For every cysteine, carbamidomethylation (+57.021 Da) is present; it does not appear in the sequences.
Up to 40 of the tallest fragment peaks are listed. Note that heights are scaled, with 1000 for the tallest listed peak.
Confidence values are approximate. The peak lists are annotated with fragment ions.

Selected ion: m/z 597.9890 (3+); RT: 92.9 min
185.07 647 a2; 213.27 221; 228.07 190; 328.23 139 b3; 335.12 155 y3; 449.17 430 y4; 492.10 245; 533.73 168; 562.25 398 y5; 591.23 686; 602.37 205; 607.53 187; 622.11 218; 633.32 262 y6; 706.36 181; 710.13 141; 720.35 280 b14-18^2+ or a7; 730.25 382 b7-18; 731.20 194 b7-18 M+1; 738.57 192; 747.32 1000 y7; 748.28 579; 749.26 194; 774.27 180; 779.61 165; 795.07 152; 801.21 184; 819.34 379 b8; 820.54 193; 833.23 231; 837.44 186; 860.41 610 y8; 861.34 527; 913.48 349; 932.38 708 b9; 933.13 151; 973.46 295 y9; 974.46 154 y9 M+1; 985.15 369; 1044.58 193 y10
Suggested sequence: VIDASDFAIINAINSTK, 0.99
Elemental formula: C79H130N20O27 | Precursor mass error: +2.1 ppm | Bonds covered: 9 of 16 | Organism: Filifactor alocis | Measured neutral mass: 1790.945 Da | Order not fixed by the main ion series: V1-D3, A4-F7, S15-K17

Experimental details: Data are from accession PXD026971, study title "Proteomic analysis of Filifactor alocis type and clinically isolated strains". The sample under study is from Filifactor alocis. Conditions of this sample: material: cells; medium: fastidious anaerobe agar; time: 3 days; extract: tryptic digest (PreOmics iST). Protein cleavage by trypsin. The instrument was Orbitrap Fusion, and the fragmentation method was HCD. Fragment tolerance: 0.5 m/z.